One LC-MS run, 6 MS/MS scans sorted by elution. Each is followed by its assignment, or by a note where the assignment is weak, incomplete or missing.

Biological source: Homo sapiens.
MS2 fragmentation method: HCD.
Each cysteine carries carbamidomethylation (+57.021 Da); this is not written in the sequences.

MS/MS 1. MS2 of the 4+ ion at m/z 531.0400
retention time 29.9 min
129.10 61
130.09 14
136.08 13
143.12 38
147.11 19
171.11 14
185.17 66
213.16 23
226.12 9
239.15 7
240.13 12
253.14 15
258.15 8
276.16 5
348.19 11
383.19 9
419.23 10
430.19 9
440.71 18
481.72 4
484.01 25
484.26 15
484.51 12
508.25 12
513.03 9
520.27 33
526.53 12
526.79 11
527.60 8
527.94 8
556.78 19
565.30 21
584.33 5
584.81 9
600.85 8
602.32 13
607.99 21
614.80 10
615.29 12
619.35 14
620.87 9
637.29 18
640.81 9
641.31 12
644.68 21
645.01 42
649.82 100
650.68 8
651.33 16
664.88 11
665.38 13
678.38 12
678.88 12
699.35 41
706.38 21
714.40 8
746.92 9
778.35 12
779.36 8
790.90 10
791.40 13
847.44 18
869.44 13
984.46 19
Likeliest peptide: (carb)-LQTPKIVADKDYSVTANSK, 0.98
Modifications: carbamylation on the N-terminus
Species: Homo sapiens
Assignments:
- y1, 147.11
- y3, 348.19
- y4, 419.23
- y5, 520.27
- y7, 706.38
- y8, 869.44
- y9, 984.46
- y10(2+), 556.78
- y12(2+), 649.82
- y13(2+), 699.35
- y1-17, 130.09
- y6-17, 602.32
- y12-18(2+), 640.81
- a1, 129.10
- p-18(4+), 526.53
- int(ADKD), 430.19
- Imm-Y, 136.08
- y12-18(2+) isotope, 641.31

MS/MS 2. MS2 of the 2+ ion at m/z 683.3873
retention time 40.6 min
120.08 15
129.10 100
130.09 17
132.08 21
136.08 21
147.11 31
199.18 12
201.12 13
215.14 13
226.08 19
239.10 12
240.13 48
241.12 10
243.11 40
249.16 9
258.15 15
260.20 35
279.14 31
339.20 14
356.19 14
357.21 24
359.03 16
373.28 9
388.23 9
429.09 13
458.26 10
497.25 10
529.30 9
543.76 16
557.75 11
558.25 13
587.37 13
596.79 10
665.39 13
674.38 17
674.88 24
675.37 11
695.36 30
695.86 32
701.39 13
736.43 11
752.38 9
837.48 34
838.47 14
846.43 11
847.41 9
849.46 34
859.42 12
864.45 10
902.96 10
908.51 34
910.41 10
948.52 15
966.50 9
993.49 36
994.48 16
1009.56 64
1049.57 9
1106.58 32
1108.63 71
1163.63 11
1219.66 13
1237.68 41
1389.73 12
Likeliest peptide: KEVTATAYEIIK, 0.99
Modifications: none
Species: Homo sapiens
Assignments:
- y1, 147.11
- y2, 260.20
- y3, 373.28
- y5, 665.39
- y6, 736.43
- y7, 837.48
- y8, 908.51
- y9, 1009.56
- y10, 1108.63
- y11, 1237.68
- b2, 258.15
- b3, 357.21
- b4, 458.26
- b5, 529.30
- b7, 701.39
- b8, 864.45
- b9, 993.49
- b9(2+), 497.25
- b10, 1106.58
- b11, 1219.66
- y1-18, 129.10
- y1-17, 130.09
- b2-18, 240.13
- b2-17, 241.12
- b3-18, 339.20
- p-18(2+), 674.38
- p-17(2+), 674.88
- int(VT), 201.12
- Imm-Y, 136.08

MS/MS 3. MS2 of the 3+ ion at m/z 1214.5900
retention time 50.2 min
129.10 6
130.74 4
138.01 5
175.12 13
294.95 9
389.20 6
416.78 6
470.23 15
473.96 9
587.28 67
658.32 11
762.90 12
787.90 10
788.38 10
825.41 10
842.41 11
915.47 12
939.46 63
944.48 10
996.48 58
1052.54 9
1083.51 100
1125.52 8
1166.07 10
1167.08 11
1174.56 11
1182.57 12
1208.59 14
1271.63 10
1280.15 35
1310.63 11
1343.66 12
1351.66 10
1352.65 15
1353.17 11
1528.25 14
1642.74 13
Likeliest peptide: PLKNQDEINKNVMSAFGLTDDQ(deam)VSGPPSAPAEDR, 0.80; PLKNQDEINKNVMSAFGLTDDQVSGPPSAPAEDR picked at isotope +1, 0.10
Species: Homo sapiens
Assignments under the best match:
- y1, 175.12
- y5, 587.28
- y6, 658.32
- y8, 842.41
- y9, 939.46
- y9(2+), 470.23
- y10, 996.48
- y11, 1083.51
- y12, 1182.57
- y16, 1642.74
- y23(2+), 1174.56
- y26(2+), 1352.65
- b7, 825.41
- b9, 1052.54
- b13(2+), 762.90
- b16(2+), 915.47
- b21(2+), 1166.07
- b23(2+), 1280.15
- b29(2+), 1528.25
- b23-17(2+), 1271.63
- b25-17(2+), 1343.66
- p-18(3+), 1208.59

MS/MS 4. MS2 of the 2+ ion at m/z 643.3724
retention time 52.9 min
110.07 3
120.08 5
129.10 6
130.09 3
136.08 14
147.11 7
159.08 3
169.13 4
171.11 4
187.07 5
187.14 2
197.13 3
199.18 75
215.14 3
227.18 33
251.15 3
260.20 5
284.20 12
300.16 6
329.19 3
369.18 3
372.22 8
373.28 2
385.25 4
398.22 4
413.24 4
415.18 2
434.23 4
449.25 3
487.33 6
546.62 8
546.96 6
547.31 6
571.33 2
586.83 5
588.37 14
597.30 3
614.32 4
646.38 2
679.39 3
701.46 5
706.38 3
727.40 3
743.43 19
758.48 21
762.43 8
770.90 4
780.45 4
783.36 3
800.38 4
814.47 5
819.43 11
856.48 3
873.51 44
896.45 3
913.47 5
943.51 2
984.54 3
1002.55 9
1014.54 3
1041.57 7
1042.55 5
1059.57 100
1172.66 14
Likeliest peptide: ILGEN(deam)GITNLIK, 0.99
Modifications: deamidation on N5
Species: Homo sapiens
Assignments:
- y1, 147.11
- y2, 260.20
- y3, 373.28
- y4, 487.33
- y5, 588.37
- y6, 701.46
- y7, 758.48
- y8, 873.51
- y9, 1002.55
- y10, 1059.57
- y11, 1172.66
- y11(2+), 586.83
- b2, 227.18
- b3, 284.20
- b4, 413.24
- b9, 913.47
- y1-18, 129.10
- y1-17, 130.09
- y8-17, 856.48
- y9-18, 984.54
- y10-18, 1041.57
- y10-17, 1042.55
- b9-17, 896.45
- a2, 199.18
- a4, 385.25
- int(GE-28), 159.08
- int(LG), 171.11
- int(GE), 187.07
- int(IT-28), 187.14
- int(IT-18), 197.13
- int(IT), 215.14
- int(LGE), 300.16
- int(ITN), 329.19
- int(LGEN(deam)), 415.18

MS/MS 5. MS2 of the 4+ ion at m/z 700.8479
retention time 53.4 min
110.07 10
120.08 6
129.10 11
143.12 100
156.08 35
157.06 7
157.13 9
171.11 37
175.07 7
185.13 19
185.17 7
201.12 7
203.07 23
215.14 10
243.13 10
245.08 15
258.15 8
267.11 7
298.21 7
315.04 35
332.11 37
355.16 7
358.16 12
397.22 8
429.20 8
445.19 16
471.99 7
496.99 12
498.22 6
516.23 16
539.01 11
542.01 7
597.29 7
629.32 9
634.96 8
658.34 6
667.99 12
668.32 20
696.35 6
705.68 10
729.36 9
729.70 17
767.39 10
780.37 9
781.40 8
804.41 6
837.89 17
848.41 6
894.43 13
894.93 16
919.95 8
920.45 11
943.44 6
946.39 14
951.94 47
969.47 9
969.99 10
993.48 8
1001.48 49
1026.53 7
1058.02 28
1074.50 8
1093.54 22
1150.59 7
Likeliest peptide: GLSDELALVDLDEDKLKGETM(ox)DLQH, 0.99
Modifications: oxidation on M21
Species: Homo sapiens
Assignments:
- y1, 156.08
- y3, 397.22
- y7(2+), 445.19
- y8, 946.39
- y9, 1074.50
- y11(2+), 658.34
- y13(2+), 780.37
- y14(2+), 837.89
- y15(2+), 894.43
- y16(2+), 951.94
- y16(3+), 634.96
- y17(2+), 1001.48
- y17(3+), 667.99
- y18(2+), 1058.02
- y18(3+), 705.68
- y19(2+), 1093.54
- y19(3+), 729.36
- y22(3+), 848.41
- b2, 171.11
- b3, 258.15
- y2-17, 267.11
- y16-64(2+), 919.95
- y16-17(2+), 943.44
- b4-18, 355.16
- b6-18, 597.29
- b7-18, 668.32
- a2, 143.12
- p-18(4+), 696.35
- int(LA-28), 157.13
- int(SD-28), 175.07
- int(LA), 185.13
- int(LS), 201.12
- int(SD), 203.07
- int(EL-28), 215.14
- int(EL), 243.13
- int(DE), 245.08
- int(LAL), 298.21
- int(SDE), 332.11
- int(DEL), 358.16
- int(DELA), 429.20
- Imm-H, 110.07
- y19(3+) isotope, 729.70
- y15(2+) isotope, 894.93
- y16-64(2+) isotope, 920.45

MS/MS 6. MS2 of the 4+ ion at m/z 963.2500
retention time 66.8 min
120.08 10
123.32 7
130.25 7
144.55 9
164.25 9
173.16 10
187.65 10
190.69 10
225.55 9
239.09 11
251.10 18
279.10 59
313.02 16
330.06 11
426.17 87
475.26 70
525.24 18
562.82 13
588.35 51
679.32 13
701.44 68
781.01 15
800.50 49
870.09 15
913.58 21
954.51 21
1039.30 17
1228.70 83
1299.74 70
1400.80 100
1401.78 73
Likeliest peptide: LQHGSPFTKMPNIVCSKDYFVTANSNLVIITAGAR, 0.60
Assignments:
- y5, 475.26
- y6, 588.35
- y7, 701.44
- y8, 800.50
- y9, 913.58
- y12, 1228.70
- y13, 1299.74
- y14, 1400.80
- y18-17(2+), 954.51
- int(DY-28), 251.10
- int(DY), 279.10
- int(DYF), 426.17
- int(DYFV), 525.24
- Imm-F, 120.08